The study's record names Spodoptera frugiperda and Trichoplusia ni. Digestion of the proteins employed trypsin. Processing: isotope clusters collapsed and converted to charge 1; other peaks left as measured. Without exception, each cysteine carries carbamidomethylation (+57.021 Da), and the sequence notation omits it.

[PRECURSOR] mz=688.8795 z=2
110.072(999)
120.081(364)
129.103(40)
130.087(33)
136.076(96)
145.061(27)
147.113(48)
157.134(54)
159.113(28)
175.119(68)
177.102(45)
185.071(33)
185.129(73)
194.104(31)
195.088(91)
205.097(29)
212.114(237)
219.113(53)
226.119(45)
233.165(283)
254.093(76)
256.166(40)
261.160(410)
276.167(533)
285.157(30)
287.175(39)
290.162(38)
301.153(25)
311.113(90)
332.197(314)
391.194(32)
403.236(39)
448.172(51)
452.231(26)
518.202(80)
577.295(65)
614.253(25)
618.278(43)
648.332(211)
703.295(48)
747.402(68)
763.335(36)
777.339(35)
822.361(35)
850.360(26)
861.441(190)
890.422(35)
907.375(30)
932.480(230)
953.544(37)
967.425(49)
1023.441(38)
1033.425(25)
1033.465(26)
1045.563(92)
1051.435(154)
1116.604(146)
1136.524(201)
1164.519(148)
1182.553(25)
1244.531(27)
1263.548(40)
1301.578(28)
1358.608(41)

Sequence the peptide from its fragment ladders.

The neutral mass calculated from the precursor m/z 688.8795 and charge 2+ is 1375.744 Da.

y series | from C-terminus | start H2O + H+ (19.018):
y1 175.119: +156.101 = R
y2 276.167: +101.048 = T
y3 391.194: +115.027 = D
y5 577.295: +186.101 = possibly S + V (order not shown)
y6 648.332: +71.037 = A
y7 747.402: +99.070 = V
y8 861.441: +114.039 = N
y9 932.480: +71.039 = A
y10 1045.563: +113.083 = L/I
y11 1116.604: +71.041 = A
Intact peptide (MH+) less the final y ion: 260.15 = possibly F + L/I (order not shown)

b ions: N-terminus first, starting mass one proton (1.007):
b2 261.160: +260.153 = possibly F + L/I (order not shown)
b3 332.197: +71.037 = A

The steps fix [260.153 Da]ALANVA[186.101 Da]DTR, where a mass stands for residues that they leave open. L is written for L/I.

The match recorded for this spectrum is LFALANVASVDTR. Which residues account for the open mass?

Gap 260.153 -> LF (260.152)
Gap 186.101 -> SV (186.100)
Total: 1375.746 Da calculated, 1375.744 Da from the precursor.

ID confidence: 0.99
Ion assignments: imm. F = 120.08, AL-CO internal = 157.13, y(1) = 175.12, AL internal = 185.13, FA internal = 219.11, a(2) = 233.17, ALA internal = 256.17, b(2) = 261.16, y(2) = 276.17, ANV internal = 285.16, b(3) = 332.20, y(3) = 391.19, FALA internal = 403.24, y(5) = 577.30, y(6) = 648.33, y(7) = 747.40, y(8) = 861.44, y(9) = 932.48, y(10) = 1045.56, y(11) = 1116.60